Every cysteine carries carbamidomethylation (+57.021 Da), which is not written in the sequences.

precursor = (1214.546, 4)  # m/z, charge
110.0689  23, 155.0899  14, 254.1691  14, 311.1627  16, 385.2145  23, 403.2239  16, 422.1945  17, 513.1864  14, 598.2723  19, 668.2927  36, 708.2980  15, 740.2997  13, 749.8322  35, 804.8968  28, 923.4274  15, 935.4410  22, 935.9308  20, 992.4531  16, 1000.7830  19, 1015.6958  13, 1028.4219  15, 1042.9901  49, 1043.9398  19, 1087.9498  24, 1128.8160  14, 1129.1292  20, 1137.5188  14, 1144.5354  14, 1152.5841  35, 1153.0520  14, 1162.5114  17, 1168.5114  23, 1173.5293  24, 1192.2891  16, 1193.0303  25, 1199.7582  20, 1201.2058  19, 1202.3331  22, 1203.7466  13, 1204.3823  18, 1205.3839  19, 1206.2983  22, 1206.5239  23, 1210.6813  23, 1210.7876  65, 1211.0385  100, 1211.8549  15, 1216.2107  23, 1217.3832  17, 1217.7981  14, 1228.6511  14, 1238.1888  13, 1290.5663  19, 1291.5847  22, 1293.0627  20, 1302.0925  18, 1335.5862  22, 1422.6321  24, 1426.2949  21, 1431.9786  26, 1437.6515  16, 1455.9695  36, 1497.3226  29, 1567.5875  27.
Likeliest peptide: RPPNCDIYKDVLHCTNTWNPVCATDDITYHNICTFCQQK [90%]
Monoisotopic mass: 4854.1506 Da
Intensity explained: 26%
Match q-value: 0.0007
Order not fixed by the main ion series: R1-D6, I7-K9, D10-L12, C14-T15, P20-T28, H30-C36, Q37-K39
What each peak is: imm(H) (110.0689) | y3-H2O (385.2145) | y3 (403.2239) | HCTN internal (513.1864) | y10^2 (668.2927) | b6 (740.2997) | y11^2 (749.8322) | b13^2 (804.8968) | b15^2 (935.4410) | b16^2 (992.4531) | b17^2 (1042.9901) | y27^3 (1128.8160) | b9 (1144.5354) | b19^2 (1193.0303) | y21^2 (1293.0627) | y10 (1335.5862)

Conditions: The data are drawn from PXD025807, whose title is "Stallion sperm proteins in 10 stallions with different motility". The sample analysed here came from Equus caballus. Conditions of this sample: material: spermatozoa; method: reversed-phase UHPLC, positive ESI, Q-TOF, auto MS/MS, label-free. Protease: trypsin. Tandem mass spectra were obtained by CID.